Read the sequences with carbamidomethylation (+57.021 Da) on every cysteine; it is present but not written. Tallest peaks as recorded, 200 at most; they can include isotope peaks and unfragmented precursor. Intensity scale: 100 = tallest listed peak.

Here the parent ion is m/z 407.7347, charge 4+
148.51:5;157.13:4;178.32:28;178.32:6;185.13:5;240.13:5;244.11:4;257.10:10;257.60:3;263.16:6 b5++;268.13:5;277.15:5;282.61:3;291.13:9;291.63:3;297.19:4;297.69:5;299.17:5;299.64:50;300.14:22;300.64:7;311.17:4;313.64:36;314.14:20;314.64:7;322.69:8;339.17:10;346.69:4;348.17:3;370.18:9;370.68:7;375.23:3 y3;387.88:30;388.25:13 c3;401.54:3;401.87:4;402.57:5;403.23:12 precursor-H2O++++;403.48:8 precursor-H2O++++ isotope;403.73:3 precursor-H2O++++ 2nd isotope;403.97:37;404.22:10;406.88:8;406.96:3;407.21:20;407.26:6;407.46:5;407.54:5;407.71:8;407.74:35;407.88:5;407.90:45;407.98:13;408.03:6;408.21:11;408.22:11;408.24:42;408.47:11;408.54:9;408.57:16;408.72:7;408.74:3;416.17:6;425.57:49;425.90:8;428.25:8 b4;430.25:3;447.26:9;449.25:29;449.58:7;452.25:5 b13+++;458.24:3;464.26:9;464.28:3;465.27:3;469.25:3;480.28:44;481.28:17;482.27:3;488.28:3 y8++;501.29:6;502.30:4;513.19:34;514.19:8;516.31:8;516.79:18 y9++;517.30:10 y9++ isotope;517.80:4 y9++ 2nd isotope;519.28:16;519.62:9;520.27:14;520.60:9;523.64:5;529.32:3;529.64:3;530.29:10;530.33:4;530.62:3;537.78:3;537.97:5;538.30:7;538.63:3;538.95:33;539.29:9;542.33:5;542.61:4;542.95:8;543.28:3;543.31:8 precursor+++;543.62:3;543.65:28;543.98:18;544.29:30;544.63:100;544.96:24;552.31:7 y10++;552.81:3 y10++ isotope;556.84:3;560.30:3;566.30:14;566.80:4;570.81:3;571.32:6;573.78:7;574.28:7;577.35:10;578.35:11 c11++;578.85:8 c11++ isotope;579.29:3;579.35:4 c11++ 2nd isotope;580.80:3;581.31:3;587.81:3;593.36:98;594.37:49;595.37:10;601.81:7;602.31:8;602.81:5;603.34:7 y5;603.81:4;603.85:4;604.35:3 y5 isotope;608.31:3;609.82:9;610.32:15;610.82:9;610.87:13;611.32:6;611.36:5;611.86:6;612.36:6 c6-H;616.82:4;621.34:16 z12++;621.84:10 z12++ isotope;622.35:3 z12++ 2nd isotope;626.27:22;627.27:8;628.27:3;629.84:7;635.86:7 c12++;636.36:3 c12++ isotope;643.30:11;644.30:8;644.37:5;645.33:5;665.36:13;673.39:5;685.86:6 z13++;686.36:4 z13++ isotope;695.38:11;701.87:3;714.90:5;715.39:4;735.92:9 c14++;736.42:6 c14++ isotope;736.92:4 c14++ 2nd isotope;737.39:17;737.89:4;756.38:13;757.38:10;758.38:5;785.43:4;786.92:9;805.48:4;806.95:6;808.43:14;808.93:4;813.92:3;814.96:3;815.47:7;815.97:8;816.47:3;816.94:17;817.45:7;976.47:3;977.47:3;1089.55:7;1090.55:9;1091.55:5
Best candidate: KLEGPAGFKPIDTVR 98%
Elemental formula: C74H122N20O21; Theoretical neutral mass: 1626.9093 Da; Precursor mass error: +0.2 ppm; Backbone bonds with an ion: 11 of 14; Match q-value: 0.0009; Neutral mass: 1626.910 Da

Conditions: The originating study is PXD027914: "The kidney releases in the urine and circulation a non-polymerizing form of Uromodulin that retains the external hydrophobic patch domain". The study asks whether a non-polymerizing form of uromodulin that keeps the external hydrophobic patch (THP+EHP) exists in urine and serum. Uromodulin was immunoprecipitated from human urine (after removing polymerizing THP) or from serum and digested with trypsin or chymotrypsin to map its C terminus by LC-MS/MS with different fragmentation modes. The sample: organism: Homo sapiens; method: Orbitrap Fusion Lumos, trypsin digest, EThcD. The digestion used trypsin. Fragmentation: EThcD.